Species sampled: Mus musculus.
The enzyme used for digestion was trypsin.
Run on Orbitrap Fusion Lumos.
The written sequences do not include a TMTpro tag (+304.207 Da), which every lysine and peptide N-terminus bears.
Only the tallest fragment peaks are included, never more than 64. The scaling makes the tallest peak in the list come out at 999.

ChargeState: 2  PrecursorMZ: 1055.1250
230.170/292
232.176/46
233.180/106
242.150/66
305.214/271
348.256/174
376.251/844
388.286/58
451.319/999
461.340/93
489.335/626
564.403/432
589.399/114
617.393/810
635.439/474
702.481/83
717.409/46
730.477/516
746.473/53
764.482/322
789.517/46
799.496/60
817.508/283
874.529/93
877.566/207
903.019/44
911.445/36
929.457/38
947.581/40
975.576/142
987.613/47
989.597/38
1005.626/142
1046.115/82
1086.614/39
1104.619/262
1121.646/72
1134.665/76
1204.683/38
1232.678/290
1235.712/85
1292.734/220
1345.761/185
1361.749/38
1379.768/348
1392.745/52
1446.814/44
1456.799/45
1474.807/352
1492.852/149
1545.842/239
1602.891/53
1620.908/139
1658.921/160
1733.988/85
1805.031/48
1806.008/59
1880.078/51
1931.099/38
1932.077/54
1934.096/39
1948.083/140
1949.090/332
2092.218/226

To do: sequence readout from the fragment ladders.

Precursor neutral mass is 2108.235 Da (m/z 1055.1250, charge state 2+).

In the y series, reading runs from the C-terminus and begins at water plus a proton (19.018):
y1 451.319: +432.301 = K(+304.21)
y2 564.403: +113.084 = L/I
y3 635.439: +71.036 = A
y4 764.482: +129.043 = E
y5 877.566: +113.084 = L/I
y6 1005.626: +128.060 = Q
y7 1134.665: +129.039 = E
y8 1235.712: +101.047 = T
y9 1292.734: +57.022 = G
y10 1379.768: +87.034 = S
y11 1492.852: +113.084 = L/I
y12 1620.908: +128.056 = Q
y13 1733.988: +113.080 = L/I
Subtract the last y ion from the whole peptide (MH+): 375.25 = A with the terminal +304.21

In the b series, reading runs from the N-terminus and begins at a proton (1.007):
b1 376.251: +375.244 = A with the terminal +304.21
b2 489.335: +113.084 = L/I
b3 617.393: +128.058 = Q
b4 730.477: +113.084 = L/I
b5 817.508: +87.031 = S
b6 874.529: +57.021 = G
b7 975.576: +101.047 = T
b8 1104.619: +129.043 = E
b9 1232.678: +128.059 = Q
b10 1345.761: +113.083 = L/I
b11 1474.807: +129.046 = E
b12 1545.842: +71.035 = A
b13 1658.921: +113.079 = L/I
Subtracting water and the last b ion from MH+: 432.31 = K(+304.21)

Assigned peptide AIQLSGTEQLEALK, theoretical mass 2108.234 Da. The mass differences alone cannot distinguish L from I.

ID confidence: confident
Peaks accounted for: 451.319 y1, 376.251 b1, 617.393 b3, 489.335 b2, 730.477 b4, 635.439 y3, 564.403 y2, 1474.807 b11, 1379.768 y10, 764.482 y4, 1232.678 b9, 817.508 b5, 305.214 tag ion, 1104.619 b8, 1545.842 b12, 1292.734 y9, 877.566 y5, 1345.761 b10, 348.256 a1, 1658.921 b13, 1492.852 y11, 1005.626 y6, 975.576 b7, 1620.908 y12, 589.399 a3, 874.529 b6, 461.340 a2, 1733.988 y13, 1235.712 y8, 702.481 a4, 1046.115 precursor-H2O^2, 1134.665 y7, 242.150 int(IQ), 799.496 b5-H2O, 1602.891 y12-H2O, 746.473 y4-H2O, 987.613 y6-H2O, 789.517 a5, 1456.799 b11-H2O, 1446.814 a11, 947.581 a7, 1086.614 b8-H2O, 1361.749 y10-H2O, 1204.683 a9